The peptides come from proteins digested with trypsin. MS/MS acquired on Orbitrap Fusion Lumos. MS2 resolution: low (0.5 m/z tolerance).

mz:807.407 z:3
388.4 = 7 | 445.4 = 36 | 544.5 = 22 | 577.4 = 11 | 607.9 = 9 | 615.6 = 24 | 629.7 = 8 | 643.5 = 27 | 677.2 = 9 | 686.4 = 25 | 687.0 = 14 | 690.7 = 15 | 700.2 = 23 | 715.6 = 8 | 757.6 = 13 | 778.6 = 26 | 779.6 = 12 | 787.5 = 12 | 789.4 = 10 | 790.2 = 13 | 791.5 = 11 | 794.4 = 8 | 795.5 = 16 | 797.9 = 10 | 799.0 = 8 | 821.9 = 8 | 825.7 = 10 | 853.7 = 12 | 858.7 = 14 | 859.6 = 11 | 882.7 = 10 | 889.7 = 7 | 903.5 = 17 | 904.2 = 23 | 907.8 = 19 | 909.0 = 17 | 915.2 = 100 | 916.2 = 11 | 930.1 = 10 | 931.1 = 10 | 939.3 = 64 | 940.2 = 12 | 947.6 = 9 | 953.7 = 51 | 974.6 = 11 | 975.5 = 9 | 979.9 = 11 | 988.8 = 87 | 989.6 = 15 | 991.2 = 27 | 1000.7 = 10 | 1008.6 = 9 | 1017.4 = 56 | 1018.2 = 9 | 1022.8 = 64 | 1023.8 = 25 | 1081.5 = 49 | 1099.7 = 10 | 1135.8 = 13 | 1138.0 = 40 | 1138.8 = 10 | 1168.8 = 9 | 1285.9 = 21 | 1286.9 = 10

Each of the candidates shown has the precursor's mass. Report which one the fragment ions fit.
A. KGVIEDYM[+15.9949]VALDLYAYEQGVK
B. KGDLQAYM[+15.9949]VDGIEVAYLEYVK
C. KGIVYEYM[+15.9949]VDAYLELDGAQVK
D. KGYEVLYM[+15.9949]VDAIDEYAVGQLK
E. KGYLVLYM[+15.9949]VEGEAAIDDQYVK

KGYEVLYM[+15.9949]VDAIDEYAVGQLK, labeled D.

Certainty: 99%
Ion assignments:
m/z 988.8: b17++
m/z 939.3: b16++
m/z 1022.8: y9
m/z 1017.4: b18++
m/z 1081.5: b19++
m/z 1138.0: b20++
m/z 445.4: y4
m/z 643.5: b11++
m/z 778.6: y7
m/z 1023.8: y9 isotope
m/z 615.6: y6
m/z 700.2: b12++
m/z 544.5: y5
m/z 1285.9: b11
m/z 907.8: y8
m/z 903.5: b15++
m/z 690.7: b6
m/z 757.6: b13++
m/z 1135.8: y10
m/z 779.6: y7 isotope
m/z 853.7: b7
m/z 825.7: a7
m/z 1286.9: b11 isotope
m/z 1000.7: b8
m/z 1099.7: b9
m/z 930.1: b16-H2O++
m/z 821.9: b14++
m/z 889.7: y8-H2O
m/z 388.4: y3